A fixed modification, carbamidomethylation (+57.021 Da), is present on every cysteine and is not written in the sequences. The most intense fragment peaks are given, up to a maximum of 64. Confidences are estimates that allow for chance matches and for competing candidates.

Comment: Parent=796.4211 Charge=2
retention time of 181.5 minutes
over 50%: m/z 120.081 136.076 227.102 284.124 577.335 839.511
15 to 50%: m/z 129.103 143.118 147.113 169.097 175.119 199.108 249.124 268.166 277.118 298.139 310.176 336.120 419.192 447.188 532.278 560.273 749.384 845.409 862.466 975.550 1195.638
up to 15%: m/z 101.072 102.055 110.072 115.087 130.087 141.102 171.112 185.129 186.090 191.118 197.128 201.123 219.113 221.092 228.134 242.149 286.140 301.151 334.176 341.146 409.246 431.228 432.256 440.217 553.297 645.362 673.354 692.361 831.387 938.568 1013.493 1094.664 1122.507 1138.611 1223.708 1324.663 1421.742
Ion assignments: 147.113: y1, 310.176: y2, 409.246: y3, 577.335: y5, 692.361: y6, 749.384: y7, 862.466: y8, 975.550: y9, 1138.611: y10, 1195.638: y11, 1421.742: y13, 171.112: b2, 268.166: b3, 129.103: y1-H2O, 130.087: y1-NH3, 143.118: a2, 284.124: int(PEG), 286.140: int(LGD), 334.176: int(GYL), 341.146: int(GDPA), 431.228: int(PAVY), 447.188: int(PEGY), 560.273: int(PEGYL), 673.354: int(PEGYLL), 102.055: immonium E, 136.076: immonium Y
Sequences that fit:
- AVPEGYLLGDPAVYK (99%)
Calculated mass: 1590.8294 Da; Explained intensity: 49%; Backbone bonds with an ion: 12 of 14; Organism: Bordetella bronchiseptica; Neutral mass: 1590.828 Da

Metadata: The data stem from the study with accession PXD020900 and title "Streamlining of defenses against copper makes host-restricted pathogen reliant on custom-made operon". Species of origin: Bordetella bronchiseptica. Conditions of this sample: material: cells; medium: Stainer-Scholte medium. The enzyme used for digestion was trypsin. For these measurements the instrument was Q Exactive.